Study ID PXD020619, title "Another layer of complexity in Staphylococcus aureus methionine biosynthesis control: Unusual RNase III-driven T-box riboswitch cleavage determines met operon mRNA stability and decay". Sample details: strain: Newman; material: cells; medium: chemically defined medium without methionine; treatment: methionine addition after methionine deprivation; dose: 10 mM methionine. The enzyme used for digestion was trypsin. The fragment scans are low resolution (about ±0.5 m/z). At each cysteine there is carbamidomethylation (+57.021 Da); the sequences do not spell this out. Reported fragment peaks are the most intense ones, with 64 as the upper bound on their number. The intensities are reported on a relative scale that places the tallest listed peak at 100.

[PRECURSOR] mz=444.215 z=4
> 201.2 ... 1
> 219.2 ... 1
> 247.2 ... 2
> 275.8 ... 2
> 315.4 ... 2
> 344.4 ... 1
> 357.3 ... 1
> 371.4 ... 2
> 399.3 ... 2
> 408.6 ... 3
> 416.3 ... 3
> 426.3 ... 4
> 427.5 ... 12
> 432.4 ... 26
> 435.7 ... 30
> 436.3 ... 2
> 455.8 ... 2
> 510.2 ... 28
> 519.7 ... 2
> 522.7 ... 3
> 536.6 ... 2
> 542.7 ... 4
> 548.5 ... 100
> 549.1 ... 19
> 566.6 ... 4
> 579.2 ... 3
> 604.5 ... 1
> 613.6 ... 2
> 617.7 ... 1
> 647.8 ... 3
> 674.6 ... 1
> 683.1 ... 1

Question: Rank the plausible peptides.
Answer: MDYAHLNLEHFFAR(+10) - confident, 99%

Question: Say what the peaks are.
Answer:
247.2,b2
408.6,y6++
510.2,y12+++
548.5,y13+++